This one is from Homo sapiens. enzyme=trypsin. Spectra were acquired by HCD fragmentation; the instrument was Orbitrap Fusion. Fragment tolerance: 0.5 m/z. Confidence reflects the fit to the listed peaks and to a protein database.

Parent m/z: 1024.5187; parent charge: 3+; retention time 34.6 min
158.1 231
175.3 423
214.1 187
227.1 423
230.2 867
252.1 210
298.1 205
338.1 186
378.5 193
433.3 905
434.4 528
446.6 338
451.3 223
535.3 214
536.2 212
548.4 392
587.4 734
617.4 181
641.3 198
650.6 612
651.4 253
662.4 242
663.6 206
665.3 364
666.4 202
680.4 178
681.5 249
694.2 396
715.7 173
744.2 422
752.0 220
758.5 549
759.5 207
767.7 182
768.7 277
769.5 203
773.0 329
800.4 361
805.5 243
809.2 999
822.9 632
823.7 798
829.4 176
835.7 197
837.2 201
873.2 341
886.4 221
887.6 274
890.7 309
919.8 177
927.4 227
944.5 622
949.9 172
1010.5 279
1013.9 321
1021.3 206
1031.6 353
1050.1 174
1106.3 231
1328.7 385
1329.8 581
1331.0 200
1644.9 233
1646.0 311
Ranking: {"(tmt)-K(tmt)PAEEGNDSEEVPEASGPQNDGK(tmt)": 0.99}
Mods: a TMT 6/10/11-plex tag on the N-terminus, a TMT 6/10/11-plex tag on K1 and a TMT 6/10/11-plex tag on K23 | Molecular formula: C120[13C]12H210N31[15N]3O49 | Stretches of unproven order: P2-A3, E4-D8, P13-A15, P18-Q19, G22-K23
Assignments:
158.1 231 none
175.3 423 none
214.1 187 none
227.1 423 none
230.2 867 none
252.1 210 none
298.1 205 none
338.1 186 none
378.5 193 b3(2+)
433.3 905 y2
434.4 528 none
446.6 338 none
451.3 223 none
535.3 214 none
536.2 212 none
548.4 392 y3
587.4 734 b1
617.4 181 none
641.3 198 none
650.6 612 b8(2+)
651.4 253 none
662.4 242 y4
663.6 206 none
665.3 364 y11(2+)
666.4 202 none
680.4 178 none
681.5 249 none
694.2 396 b9(2+)
715.7 173 none
744.2 422 none
752.0 220 none
758.5 549 b10(2+)
759.5 207 none
767.7 182 none
768.7 277 none
769.5 203 none
773.0 329 none
800.4 361 none
805.5 243 none
809.2 999 none
822.9 632 b11(2+)
823.7 798 none
829.4 176 none
835.7 197 none
837.2 201 none
873.2 341 none
886.4 221 none
887.6 274 y6
890.7 309 none
919.8 177 none
927.4 227 y7-NH3
944.5 622 y7
949.9 172 none
1010.5 279 none
1013.9 321 none
1021.3 206 b15(2+) or y18-H2O(2+)
1031.6 353 y8
1050.1 174 none
1106.3 231 none
1328.7 385 y11
1329.8 581 none
1331.0 200 none
1644.9 233 b11
1646.0 311 none